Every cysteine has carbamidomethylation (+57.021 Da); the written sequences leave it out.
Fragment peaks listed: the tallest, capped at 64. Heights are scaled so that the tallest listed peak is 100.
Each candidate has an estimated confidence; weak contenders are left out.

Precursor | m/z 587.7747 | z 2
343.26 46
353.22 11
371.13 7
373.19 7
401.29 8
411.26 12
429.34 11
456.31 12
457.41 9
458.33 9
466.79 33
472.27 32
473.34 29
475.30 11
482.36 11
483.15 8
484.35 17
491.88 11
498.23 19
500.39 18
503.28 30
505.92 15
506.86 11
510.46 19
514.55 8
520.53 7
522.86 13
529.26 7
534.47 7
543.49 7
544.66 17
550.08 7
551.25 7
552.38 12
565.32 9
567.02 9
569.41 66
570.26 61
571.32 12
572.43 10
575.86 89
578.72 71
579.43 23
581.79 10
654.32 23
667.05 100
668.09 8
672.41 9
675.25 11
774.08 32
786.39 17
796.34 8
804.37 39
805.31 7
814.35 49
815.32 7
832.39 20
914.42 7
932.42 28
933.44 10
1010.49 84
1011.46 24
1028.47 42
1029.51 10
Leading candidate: EIKEGDCPVQ (prob. 0.99)
Calculated monoisotopic mass: 1173.5336 Da
Intensity explained: 45%
Protein's organism: Homo sapiens
Order not shown by the fragments: E1-I2, G5-D6, P8-V9
Fragment assignments:
343.26 46 (y3 or a3)
353.22 11 (b3-H2O)
371.13 7 (b3)
373.19 7 (n/a)
401.29 8 (n/a)
411.26 12 (n/a)
429.34 11 (n/a)
456.31 12 (n/a)
457.41 9 (n/a)
458.33 9 (n/a)
466.79 33 (y8²⁺)
472.27 32 (a4)
473.34 29 (n/a)
475.30 11 (n/a)
482.36 11 (b4-H2O)
483.15 8 (n/a)
484.35 17 (n/a)
491.88 11 (n/a)
498.23 19 (n/a)
500.39 18 (b4)
503.28 30 (y4)
505.92 15 (n/a)
506.86 11 (n/a)
510.46 19 (n/a)
514.55 8 (n/a)
520.53 7 (n/a)
522.86 13 (n/a)
529.26 7 (a5)
534.47 7 (n/a)
543.49 7 (n/a)
544.66 17 (n/a)
550.08 7 (n/a)
551.25 7 (n/a)
552.38 12 (n/a)
565.32 9 (n/a)
567.02 9 (n/a)
569.41 66 (n/a)
570.26 61 (n/a)
571.32 12 (n/a)
572.43 10 (n/a)
575.86 89 (n/a)
578.72 71 (precursor-H2O²⁺)
579.43 23 (n/a)
581.79 10 (n/a)
654.32 23 (b6-H2O)
667.05 100 (n/a)
668.09 8 (n/a)
672.41 9 (b6)
675.25 11 (y6)
774.08 32 (n/a)
786.39 17 (y7-H2O)
796.34 8 (n/a)
804.37 39 (y7)
805.31 7 (y7 iso1)
814.35 49 (b7-H2O)
815.32 7 (n/a)
832.39 20 (b7)
914.42 7 (y8-H2O)
932.42 28 (y8)
933.44 10 (y8 iso1)
1010.49 84 (b9-H2O)
1011.46 24 (n/a)
1028.47 42 (b9)
1029.51 10 (b9 iso1)

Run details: Sample: Homo sapiens. Recorded for this sample: method: Orbitrap Fusion Lumos, chymotrypsin digest, CID. Peptides were produced with chymotrypsin as the protease. Method used for fragmentation: CID. MS2 resolution: low (0.5 m/z tolerance).